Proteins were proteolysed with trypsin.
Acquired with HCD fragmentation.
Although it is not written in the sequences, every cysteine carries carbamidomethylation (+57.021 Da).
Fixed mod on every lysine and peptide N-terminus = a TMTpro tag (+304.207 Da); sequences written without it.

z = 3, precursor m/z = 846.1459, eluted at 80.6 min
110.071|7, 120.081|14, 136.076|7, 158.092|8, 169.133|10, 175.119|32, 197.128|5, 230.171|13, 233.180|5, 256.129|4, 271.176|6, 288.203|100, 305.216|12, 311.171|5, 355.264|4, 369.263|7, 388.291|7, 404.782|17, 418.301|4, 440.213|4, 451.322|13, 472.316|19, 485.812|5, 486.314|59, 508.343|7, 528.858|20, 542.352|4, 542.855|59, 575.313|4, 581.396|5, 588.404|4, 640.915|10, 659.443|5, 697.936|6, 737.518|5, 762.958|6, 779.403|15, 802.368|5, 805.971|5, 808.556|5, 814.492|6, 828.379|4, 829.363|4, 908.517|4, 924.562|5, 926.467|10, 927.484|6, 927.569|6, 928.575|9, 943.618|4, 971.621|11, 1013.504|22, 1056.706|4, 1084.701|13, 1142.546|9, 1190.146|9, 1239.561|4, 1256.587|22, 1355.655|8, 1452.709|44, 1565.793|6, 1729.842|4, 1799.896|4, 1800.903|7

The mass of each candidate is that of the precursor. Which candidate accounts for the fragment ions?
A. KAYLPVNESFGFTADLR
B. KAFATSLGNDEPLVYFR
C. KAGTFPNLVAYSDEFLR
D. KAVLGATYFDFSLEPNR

A: KAYLPVNESFGFTADLR. Looking at matched b and y ions, we get 23 for A, 6 for B, 7 for C and 6 for D.

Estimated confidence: firm, 99%
Fragment annotation: 288.20: y2, 486.31: b3^2, 542.86: b4^2, 1452.71: y13, 175.12: y1, 1256.59: y11, 1013.50: y9, 404.78: b2^2, 779.40: y7, 120.08: imm. F, 1084.70: b4, 305.22: intact tag, 971.62: b3, 640.92: b6^2, 169.13: int. PV-CO, 926.47: y8, 1142.55: y10, 1355.66: y12, 158.09: y1-NH3, 1800.90: y16 M+1, 369.26: b1^2, 136.08: imm. Y, 271.18: y2-NH3, 1565.79: y14, 697.94: b7^2, 805.97: b9^2, 311.17: int. PVN, 808.56: b2, 197.13: int. PV, 737.52: b1, 575.31: y5, 1799.90: y16, 440.21: int. PVNE, 1239.56: y11-NH3, 1056.71: a4, 943.62: a3